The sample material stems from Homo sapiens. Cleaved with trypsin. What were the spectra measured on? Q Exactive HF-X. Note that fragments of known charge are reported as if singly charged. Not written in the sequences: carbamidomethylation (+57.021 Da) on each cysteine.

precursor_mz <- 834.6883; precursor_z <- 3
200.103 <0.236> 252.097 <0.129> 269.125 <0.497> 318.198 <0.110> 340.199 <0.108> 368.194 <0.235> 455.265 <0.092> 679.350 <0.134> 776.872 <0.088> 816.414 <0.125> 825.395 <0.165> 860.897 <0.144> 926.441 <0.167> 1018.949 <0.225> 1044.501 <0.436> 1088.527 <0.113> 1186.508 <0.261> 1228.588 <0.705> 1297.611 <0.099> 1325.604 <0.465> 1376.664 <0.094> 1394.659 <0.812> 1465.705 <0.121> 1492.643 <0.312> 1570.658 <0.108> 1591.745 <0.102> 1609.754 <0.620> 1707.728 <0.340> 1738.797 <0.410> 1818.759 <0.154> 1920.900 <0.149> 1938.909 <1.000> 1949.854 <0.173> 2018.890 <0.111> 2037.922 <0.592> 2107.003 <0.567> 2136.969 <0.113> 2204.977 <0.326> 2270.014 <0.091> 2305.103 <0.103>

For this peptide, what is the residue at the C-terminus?
Arginine, R.

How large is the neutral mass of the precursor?
(m/z − 1.00728) × 3 = 2501.043 Da.

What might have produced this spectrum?
1. AQS(+79.97)VSLEGSAPS(+79.97)PSPMHSHHHR(+6.02), probability 95%

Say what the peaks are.
b2 at 200.103 | b3-H3PO4 at 269.125 | y2 at 318.198 | b4-H3PO4 at 368.194 | y5 at 679.350 | y14-H3PO4++ at 776.872 | y6 at 816.414 | y17-H3PO4++ at 926.441 | y18++ at 1018.949 | y8 at 1044.501 | y10 at 1228.588 | y11-H3PO4 at 1297.611 | y12-H3PO4 at 1394.659 | y13-H3PO4 at 1465.705 | y12 at 1492.643 | y15-H3PO4 at 1609.754 | y15 at 1707.728 | y16-H3PO4 at 1738.797 | y16-H2O at 1818.759 | y18-H3PO4 at 1938.909 | y17 at 1949.854 | y18-H2O at 2018.890 | y20-H3PO4 at 2204.977

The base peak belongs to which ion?
m/z 1938.909 is assigned as y18-H3PO4, that is, the last 18 residues (SLEGSAPSPSPMHSHHHR), charge 1+ after loss of phosphoric acid.

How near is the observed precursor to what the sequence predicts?
The error is +1.1 ppm relative to the theoretical m/z of 834.6874.

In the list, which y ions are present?
y2, y5, y6, y8, y10, y12, y15, y17 and y18.